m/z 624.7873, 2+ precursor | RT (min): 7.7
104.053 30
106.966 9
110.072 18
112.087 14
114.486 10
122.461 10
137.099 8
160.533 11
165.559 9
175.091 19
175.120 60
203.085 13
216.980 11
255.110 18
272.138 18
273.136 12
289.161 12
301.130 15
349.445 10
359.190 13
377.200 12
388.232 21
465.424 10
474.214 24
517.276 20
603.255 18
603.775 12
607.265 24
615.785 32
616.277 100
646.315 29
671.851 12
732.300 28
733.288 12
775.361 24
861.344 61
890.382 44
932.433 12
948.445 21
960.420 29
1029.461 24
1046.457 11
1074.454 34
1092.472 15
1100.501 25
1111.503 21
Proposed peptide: MARDEEEVNR, almost certain
Mods: none
Elemental formula: C48H81N17O20S
Share of listed intensity explained: 71%
Backbone bonds with an ion: 8 of 9
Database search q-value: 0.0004
Termini: one end was not made by the enzyme
Peak identities: Imm-M (104.05); Imm-R-17 (112.09); a2 (175.09); y1 (175.12); b2 (203.09); y2-17 (272.14); y2 (289.16); b3 (359.19); y3 (388.23); b4 (474.21); y4 (517.28); b5 (603.26); precursor-18^2 (615.79); precursor-17^2 (616.28); y5 (646.32); b6 (732.30); y6 (775.36); b7 (861.34); y7 (890.38); b8 (960.42); y8-17 (1029.46); a9 (1046.46); b9 (1074.45); y9-17 (1100.50)

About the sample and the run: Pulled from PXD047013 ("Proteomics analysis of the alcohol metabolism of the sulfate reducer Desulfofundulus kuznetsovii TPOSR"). Sample origin: Desulfofundulus sp. TPOSR. Sample conditions: strain: TPOSR (DSM 110707); genome: GCF_011393055.1; material: cells; treatment: methanol (20 mM) as electron donor; time: mid-exponential phase. Peptides were generated by digestion with trypsin. MS instrument: Orbitrap Exploris 480 | fragmentation: HCD.